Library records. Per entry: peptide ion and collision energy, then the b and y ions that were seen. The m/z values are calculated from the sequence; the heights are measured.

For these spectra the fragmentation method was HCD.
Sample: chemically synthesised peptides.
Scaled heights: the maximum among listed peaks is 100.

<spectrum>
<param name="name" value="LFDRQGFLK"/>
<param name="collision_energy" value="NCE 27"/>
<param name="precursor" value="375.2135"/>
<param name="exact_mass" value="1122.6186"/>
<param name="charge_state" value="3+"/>
<moz>505.775 432.240 147.113 864.436 374.727 717.368 260.197 261.160 464.287</moz>
<RelativeIntensity>100 38 17 16 11 8 6 2 2</RelativeIntensity>
<label>"y8++" "y7++" "y1" "b7" "y6++" "b6" "y2" "b2" "y4"</label>
</spectrum>

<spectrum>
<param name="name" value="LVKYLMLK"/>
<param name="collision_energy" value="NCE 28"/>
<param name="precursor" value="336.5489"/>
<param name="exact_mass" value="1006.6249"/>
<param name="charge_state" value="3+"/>
<moz>667.385 147.113 391.237 260.197 504.318 795.480 398.243 447.778 213.160 617.402 748.443</moz>
<RelativeIntensity>100 50 47 45 38 29 22 10 6 5 2</RelativeIntensity>
<label>"y5" "y1" "y3" "y2" "b4" "y6" "y6++" "y7++" "b2" "b5" "b6"</label>
</spectrum>

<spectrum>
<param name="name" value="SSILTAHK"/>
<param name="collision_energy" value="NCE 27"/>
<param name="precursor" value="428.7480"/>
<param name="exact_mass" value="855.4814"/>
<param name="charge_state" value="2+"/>
<moz>569.341 456.257 682.425 341.716 175.071 284.172 385.232 288.155 355.209 147.113 769.457 285.174 401.239</moz>
<RelativeIntensity>100 54 43 27 22 15 15 14 10 7 7 3 3</RelativeIntensity>
<label>"y5" "y4" "y6" "y6++" "b2" "y2" "y7++" "b3" "y3" "y1" "y7" "y5++" "b4"</label>
</spectrum>

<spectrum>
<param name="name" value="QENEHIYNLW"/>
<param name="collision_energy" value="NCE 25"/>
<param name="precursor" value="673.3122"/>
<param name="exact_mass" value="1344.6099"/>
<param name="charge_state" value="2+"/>
<moz>205.097 514.725 1028.443 1141.527 318.181 571.267 751.337 914.400 638.253 1088.516 258.108 544.762 432.224 457.704 595.287 974.473 1217.559</moz>
<RelativeIntensity>100 67 45 44 34 21 19 17 11 8 7 6 5 5 5 2 2</RelativeIntensity>
<label>"y1" "b8++" "b8" "b9" "y2" "b9++" "b6" "b7" "b5" "y8" "b2" "y8++" "y3" "b7++" "y4" "y7" "y9"</label>
</spectrum>

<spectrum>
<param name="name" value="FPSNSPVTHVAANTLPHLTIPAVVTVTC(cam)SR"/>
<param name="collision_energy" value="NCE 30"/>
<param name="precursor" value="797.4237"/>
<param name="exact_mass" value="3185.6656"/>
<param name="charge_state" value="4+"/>
<moz>1089.572 723.345 822.414 523.229 622.298 662.346 484.235 1049.558 569.288 1133.603 533.769 590.969 993.016 921.482 1183.137 245.128 756.071 1303.704 545.290 628.664 712.352 992.519 422.182 825.953 830.404 942.492 1061.078 1202.656 175.119 604.807 661.828 768.894 885.950 981.522 262.151 533.235 700.041 1416.788 332.160 729.357</moz>
<RelativeIntensity>100 63 41 38 32 32 27 25 17 17 16 16 14 13 13 11 11 11 10 10 10 10 8 8 8 8 8 8 6 6 6 6 6 6 3 3 3 3 2 2</RelativeIntensity>
<label>"y10" "y6" "y7" "y4" "y5" "b19+++" "b9++" "b20++" "b11++" "b22++" "b10++" "b17+++" "b19++" "y8" "b23++" "b2" "b22+++" "y12" "y10++" "b18+++" "b14++" "y9" "y3" "y15++" "b8" "b18++" "y20++" "y11" "y1" "b12++" "b13++" "b15++" "b17++" "y28+++" "y2" "b5" "b20+++" "y13" "b3" "b7"</label>
</spectrum>

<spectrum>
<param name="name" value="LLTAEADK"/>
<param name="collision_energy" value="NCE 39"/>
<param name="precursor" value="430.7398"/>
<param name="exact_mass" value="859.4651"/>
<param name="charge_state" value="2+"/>
<moz>333.177 262.140 634.304 147.113 462.219 533.257 227.175 747.388 328.223</moz>
<RelativeIntensity>100 98 79 62 47 39 27 14 2</RelativeIntensity>
<label>"y3" "y2" "y6" "y1" "y4" "y5" "b2" "y7" "b3"</label>
</spectrum>

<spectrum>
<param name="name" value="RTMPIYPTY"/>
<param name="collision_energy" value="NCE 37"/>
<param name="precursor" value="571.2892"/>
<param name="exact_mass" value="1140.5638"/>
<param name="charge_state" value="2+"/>
<moz>762.397 599.333 380.182 283.129 389.197 182.081 486.249 960.497 258.156 543.245 243.628 753.382</moz>
<RelativeIntensity>100 92 39 35 25 23 6 5 4 3 2 2</RelativeIntensity>
<label>"b6" "b5" "y3" "y2" "b3" "y1" "b4" "b8" "b2" "y4" "b4++" "y6"</label>
</spectrum>

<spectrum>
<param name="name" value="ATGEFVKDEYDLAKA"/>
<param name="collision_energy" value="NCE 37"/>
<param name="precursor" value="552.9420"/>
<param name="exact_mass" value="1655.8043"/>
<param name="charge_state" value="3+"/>
<moz>145.097 218.150 173.092 289.187 1052.526 402.271 924.431 517.298 526.767 649.835 680.361 742.867 809.404 1151.594 576.301 359.156 230.114 793.391 977.457 1255.548 489.232 714.356</moz>
<RelativeIntensity>100 92 52 32 22 21 17 16 13 8 8 8 7 7 5 4 2 2 2 2 1 1</RelativeIntensity>
<label>"y3++" "y2" "b2" "y3" "y9" "y4" "y8" "y5" "y9++" "y11++" "y6" "y13++" "y7" "y10" "y10++" "b4" "b3" "y14++" "b9" "b11" "b9++" "y12++"</label>
</spectrum>

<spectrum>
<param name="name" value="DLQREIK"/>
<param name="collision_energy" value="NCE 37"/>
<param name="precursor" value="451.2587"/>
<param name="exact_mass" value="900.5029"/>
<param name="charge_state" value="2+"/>
<moz>642.321 147.113 673.399 513.278 260.197 545.341 229.118 393.745 755.405 257.143 337.203 321.664 357.177 389.239 786.483</moz>
<RelativeIntensity>100 67 58 48 27 20 17 17 14 5 5 3 3 3 3</RelativeIntensity>
<label>"b5" "y1" "y5" "b4" "y2" "y4" "b2" "y6++" "b6" "b4++" "y5++" "b5++" "b3" "y3" "y6"</label>
</spectrum>

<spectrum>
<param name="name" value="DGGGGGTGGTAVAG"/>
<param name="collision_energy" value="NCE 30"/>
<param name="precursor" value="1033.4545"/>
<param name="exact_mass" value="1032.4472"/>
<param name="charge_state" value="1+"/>
<moz>788.317 887.385 717.280 502.189 616.232 559.211 958.422 287.099 344.120 401.142 532.273 246.145</moz>
<RelativeIntensity>100 60 51 49 31 23 17 14 14 14 11 9</RelativeIntensity>
<label>"b11" "b12" "b10" "b7" "b9" "b8" "b13" "b4" "b5" "b6" "y7" "y3"</label>
</spectrum>

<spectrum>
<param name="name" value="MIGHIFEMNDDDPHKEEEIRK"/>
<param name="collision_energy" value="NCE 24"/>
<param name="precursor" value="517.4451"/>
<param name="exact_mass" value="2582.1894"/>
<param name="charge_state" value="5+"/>
<moz>389.216 583.320 755.860 812.882 585.937 465.900 542.257 828.407 245.132 640.833 677.974 147.113 699.365 427.558 504.243 534.793 878.402 414.707 439.212 552.296 628.951 674.383 698.347 709.789 466.264 715.669 803.426 959.448</moz>
<RelativeIntensity>100 38 22 17 13 11 11 11 10 10 10 8 8 6 6 6 6 5 5 5 5 5 5 5 3 3 3 3</RelativeIntensity>
<label>"y9+++" "y9++" "y12++" "y13++" "y14+++" "y11+++" "y13+++" "b7" "b2" "y10++" "y16+++" "y1" "b6" "y10+++" "y12+++" "y8++" "y14++" "b7++" "b4" "b5" "y15+++" "y5" "y11++" "b12++" "y7++" "y17+++" "y6" "b8"</label>
</spectrum>